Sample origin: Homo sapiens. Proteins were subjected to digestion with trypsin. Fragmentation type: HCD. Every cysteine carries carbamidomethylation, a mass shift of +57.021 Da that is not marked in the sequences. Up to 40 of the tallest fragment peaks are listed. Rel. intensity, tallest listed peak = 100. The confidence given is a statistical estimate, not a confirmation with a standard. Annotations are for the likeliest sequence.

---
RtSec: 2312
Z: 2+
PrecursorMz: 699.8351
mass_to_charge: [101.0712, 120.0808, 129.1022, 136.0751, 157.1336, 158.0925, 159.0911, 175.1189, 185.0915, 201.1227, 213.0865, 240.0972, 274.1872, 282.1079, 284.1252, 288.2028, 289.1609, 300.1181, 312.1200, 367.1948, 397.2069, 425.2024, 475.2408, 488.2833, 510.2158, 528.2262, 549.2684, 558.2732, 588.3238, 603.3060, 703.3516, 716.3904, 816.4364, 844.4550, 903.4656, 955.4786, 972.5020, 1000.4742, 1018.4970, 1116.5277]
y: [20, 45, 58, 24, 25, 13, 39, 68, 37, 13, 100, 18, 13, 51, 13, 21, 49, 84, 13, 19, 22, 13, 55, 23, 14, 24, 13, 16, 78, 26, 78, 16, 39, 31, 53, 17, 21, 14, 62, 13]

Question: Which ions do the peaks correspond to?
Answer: 175.1189 y1, 289.1609 y2, 475.2408 y3, 588.3238 y4, 703.3516 y5, 816.4364 y6, 903.4656 y7, 1018.4970 y8, 558.2732 y9²⁺, 213.0865 b2, 284.1252 b3, 158.0925 y1-NH3, 1000.4742 y8-H2O, 549.2684 y9-H2O²⁺, 185.0915 a2, 201.1227 SL internal, 282.1079 PDS-H2O internal, 300.1181 PDS internal, 528.2262 PDSLD internal, 101.0712 imm Q, 159.0911 imm W

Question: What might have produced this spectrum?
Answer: (-17.03)-QTAPDSLDLWNR
P(correct): 99%